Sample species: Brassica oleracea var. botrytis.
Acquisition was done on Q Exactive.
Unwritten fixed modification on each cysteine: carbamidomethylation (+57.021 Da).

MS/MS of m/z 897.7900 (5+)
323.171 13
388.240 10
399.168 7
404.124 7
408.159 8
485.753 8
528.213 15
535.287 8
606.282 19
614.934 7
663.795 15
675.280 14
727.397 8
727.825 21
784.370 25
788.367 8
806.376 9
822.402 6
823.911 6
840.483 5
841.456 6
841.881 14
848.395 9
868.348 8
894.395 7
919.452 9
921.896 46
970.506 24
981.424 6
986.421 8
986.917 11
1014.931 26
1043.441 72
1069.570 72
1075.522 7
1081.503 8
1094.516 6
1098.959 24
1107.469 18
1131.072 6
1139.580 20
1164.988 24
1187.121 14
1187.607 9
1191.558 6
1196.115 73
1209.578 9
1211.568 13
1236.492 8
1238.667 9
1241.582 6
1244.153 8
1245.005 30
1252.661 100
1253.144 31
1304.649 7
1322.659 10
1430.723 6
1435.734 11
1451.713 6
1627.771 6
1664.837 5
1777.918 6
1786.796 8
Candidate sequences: no reliable match
Observed mass: 4483.914 Da